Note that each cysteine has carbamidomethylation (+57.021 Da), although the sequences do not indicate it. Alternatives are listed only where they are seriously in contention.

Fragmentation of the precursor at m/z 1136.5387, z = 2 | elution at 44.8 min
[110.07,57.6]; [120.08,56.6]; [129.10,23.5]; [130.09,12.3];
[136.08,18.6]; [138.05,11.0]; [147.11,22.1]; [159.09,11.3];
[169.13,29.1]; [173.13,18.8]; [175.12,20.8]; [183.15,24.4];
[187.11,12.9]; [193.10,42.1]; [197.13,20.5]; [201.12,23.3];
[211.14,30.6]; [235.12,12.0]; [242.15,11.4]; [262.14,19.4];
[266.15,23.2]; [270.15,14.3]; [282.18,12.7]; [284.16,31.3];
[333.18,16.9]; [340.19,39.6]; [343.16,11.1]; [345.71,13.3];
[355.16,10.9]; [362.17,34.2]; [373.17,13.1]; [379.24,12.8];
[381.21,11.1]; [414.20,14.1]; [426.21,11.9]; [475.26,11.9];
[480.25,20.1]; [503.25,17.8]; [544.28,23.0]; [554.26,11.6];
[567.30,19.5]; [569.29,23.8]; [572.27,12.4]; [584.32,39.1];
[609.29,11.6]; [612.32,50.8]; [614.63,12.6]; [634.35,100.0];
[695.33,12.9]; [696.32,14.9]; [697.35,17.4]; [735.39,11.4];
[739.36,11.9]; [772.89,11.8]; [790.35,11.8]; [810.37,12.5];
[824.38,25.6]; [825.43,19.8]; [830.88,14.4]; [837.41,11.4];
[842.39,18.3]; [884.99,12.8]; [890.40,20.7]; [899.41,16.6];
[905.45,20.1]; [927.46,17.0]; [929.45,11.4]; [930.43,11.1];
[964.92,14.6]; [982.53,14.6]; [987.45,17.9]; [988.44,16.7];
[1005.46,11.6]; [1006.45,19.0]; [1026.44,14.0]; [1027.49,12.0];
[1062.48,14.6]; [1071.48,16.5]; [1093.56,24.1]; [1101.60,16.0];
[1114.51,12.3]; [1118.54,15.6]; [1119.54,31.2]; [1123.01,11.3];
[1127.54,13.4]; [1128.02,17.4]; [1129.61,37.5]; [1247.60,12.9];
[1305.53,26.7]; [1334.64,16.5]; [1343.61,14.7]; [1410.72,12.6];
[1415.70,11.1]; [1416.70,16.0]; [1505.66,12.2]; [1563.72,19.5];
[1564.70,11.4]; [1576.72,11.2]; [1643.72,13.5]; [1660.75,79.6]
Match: VDFIHPGYGFLSENSEFADK (high)
Calculated monoisotopic mass: 2271.0484 Da | Mass error: +6.3 ppm | Bond coverage: 13 of 19 | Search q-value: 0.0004 | Precursor neutral mass: 2271.063 Da | Residues whose order the peaks leave open: V1-F3, G7-Y8, G9-L11, S12-E13
Annotated peaks: 147.11 = y1; 262.14 = y2; 333.18 = y3; 480.25 = y4; 609.29 = y5; 696.32 = y6; 810.37 = y7; 1026.44 = y9; 1343.61 = y12; 1563.72 = y14; 1660.75 = y15; 830.88 = y15^2; 899.41 = y16^2; 362.17 = b3; 475.26 = b4; 612.32 = b5; 929.45 = b8; 1576.72 = b14; 129.10 = y1-H2O; 130.09 = y1-NH3; 1643.72 = y15-NH3; 890.40 = y16-H2O^2; 187.11 = a2; 584.32 = a5; 1127.54 = p-H2O^2; 1128.02 = p-NH3^2; 110.07 = immonium H; 120.08 = immonium F; 136.08 = immonium Y

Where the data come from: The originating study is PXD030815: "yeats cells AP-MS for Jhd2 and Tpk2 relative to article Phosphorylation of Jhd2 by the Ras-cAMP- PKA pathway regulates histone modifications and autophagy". This sample is of Saccharomyces cerevisiae origin. Recorded for this sample: material: affinity-purified protein complexes from cell lysate; medium: YPD rich medium; time: grown to OD600 1.0; extract: anti-FLAG or IgG bead affinity purification, on-bead trypsin digest. Digestion protease: trypsin. MS instrument: Q Exactive HF | fragmentation: HCD.